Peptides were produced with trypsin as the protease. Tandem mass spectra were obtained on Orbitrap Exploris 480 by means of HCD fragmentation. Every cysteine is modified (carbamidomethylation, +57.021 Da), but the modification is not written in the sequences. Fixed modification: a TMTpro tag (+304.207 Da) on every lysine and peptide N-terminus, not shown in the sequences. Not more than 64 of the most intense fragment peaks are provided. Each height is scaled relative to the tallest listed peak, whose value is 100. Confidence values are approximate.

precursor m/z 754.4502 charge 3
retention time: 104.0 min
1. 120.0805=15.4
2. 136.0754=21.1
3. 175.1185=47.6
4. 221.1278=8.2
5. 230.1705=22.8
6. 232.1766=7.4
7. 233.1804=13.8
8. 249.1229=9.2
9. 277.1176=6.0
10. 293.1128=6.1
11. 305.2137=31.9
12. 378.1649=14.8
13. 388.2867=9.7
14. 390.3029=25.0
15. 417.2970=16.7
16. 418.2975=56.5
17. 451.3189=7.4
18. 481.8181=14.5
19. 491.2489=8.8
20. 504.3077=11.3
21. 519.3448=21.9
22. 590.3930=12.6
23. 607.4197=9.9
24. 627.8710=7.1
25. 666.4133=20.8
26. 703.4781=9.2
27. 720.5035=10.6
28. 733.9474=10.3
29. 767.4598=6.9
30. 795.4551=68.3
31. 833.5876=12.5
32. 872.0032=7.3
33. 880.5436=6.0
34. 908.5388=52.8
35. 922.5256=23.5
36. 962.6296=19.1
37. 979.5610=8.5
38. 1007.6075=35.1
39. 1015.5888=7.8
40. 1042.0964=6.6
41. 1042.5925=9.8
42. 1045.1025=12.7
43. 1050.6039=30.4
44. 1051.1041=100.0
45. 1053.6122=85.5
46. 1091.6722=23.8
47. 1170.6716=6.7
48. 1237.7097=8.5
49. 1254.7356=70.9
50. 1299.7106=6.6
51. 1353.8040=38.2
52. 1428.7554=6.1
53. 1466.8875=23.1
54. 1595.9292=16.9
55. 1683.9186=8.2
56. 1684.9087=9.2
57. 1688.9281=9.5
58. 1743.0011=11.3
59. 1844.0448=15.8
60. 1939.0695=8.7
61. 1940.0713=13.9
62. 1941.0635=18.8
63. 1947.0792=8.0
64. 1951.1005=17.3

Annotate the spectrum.
1254.7356: y7, 795.4551: b4, 418.2975: b1, 908.5388: b5, 175.1185: y1, 1353.8040: y8, 1007.6075: b6, 305.2137: whole tag, 390.3029: a1, 1091.6722: y6, 922.5256: y12^2, 1466.8875: y9, 519.3448: b2, 136.0754: Imm-Y, 666.4133: b3, 962.6296: y5, 1595.9292: y10, 417.2970: y4^2, 1844.0448: y12, 120.0805: Imm-F, 378.1649: internal TFE, 481.8181: y5^2, 590.3930: y2-NH3, 833.5876: y4, 1743.0011: y11, 720.5035: y3, 733.9474: y9^2, 607.4197: y2, 249.1229: internal TF, 703.4781: y3-NH3, 491.2489: internal TFEL, 1237.7097: y7-NH3, 221.1278: internal TF-CO, 872.0032: y11^2, 627.8710: y7^2, 767.4598: a4, 1170.6716: b7, 1299.7106: b8, 293.1128: internal YE, 1428.7554: b9, 880.5436: a5, 277.1176: internal FE

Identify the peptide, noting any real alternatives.
ITFELVYEELLKR (prob. 0.99)

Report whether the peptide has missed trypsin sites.
missed=1; after K12.

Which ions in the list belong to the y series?
y1, y2, y3, y4, y5, y6, y7, y8, y9, y10, y11 and y12.

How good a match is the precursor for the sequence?
Error -1.8 ppm vs. calculated m/z 754.4515.